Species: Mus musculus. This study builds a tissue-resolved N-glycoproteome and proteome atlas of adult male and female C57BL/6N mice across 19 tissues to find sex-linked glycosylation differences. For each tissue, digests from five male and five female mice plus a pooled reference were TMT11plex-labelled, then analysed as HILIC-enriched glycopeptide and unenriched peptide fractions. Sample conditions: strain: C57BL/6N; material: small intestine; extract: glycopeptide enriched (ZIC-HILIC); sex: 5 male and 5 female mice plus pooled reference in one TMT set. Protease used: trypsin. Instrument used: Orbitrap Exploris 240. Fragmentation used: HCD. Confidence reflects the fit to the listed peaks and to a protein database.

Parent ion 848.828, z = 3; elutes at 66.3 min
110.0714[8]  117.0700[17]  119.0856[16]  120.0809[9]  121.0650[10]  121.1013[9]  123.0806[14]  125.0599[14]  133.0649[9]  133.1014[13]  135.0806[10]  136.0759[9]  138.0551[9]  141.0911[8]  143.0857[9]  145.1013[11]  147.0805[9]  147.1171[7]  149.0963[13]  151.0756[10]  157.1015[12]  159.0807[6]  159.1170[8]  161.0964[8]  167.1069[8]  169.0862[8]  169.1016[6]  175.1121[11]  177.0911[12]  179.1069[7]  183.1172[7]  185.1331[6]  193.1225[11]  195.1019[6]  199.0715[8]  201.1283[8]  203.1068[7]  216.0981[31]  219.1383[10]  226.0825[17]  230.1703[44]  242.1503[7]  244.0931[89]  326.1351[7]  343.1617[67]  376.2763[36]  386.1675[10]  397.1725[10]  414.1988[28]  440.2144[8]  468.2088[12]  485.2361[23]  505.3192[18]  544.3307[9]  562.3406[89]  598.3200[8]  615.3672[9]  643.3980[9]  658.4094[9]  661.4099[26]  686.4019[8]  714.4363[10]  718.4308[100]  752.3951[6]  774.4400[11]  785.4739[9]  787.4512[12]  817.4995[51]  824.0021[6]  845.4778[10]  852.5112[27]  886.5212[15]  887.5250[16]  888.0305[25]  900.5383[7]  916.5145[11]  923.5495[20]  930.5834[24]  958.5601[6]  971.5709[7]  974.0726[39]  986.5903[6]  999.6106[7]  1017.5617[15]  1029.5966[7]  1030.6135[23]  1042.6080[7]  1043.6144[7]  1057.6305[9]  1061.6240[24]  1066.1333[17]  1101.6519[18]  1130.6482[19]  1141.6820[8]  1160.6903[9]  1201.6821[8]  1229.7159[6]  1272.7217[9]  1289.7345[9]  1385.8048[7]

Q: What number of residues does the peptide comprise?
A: Residue count: 21.

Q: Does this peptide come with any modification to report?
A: Yes, the following: a TMT 6/10/11-plex tag on K11 and a TMT 6/10/11-plex tag on K21.

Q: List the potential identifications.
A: NEVAALTAAGK(tmt)EVMIVGVGEK(tmt)
Estimated probability: 99%

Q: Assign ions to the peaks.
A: 216.0981 (a2) | 226.0825 (b2-H2O) | 230.1703 (cleaved tag) | 242.1503 (int VAA) | 244.0931 (b2) | 326.1351 (b3-NH3) | 343.1617 (b3) | 376.2763 (y1) | 397.1725 (b4-NH3) | 414.1988 (b4) | 468.2088 (b5-NH3) | 485.2361 (b5) | 505.3192 (y2) | 544.3307 (y3-H2O) | 562.3406 (y3) | 598.3200 (b6) | 615.3672 (int AGK(tmt)E) | 643.3980 (y4-H2O) | 661.4099 (y4) | 718.4308 (y5) | 752.3951 (b8-H2O) | 817.4995 (y6) | 824.0021 (y11²⁺) | 852.5112 (y12²⁺) | 888.0305 (y13²⁺) | 923.5495 (y14²⁺) | 930.5834 (y7) | 974.0726 (y15²⁺) | 1030.6135 (y16²⁺) | 1043.6144 (y8-H2O) | 1061.6240 (y8) | 1066.1333 (y17²⁺) | 1101.6519 (y18²⁺) | 1160.6903 (y9) | 1272.7217 (precursor²⁺) | 1289.7345 (y10)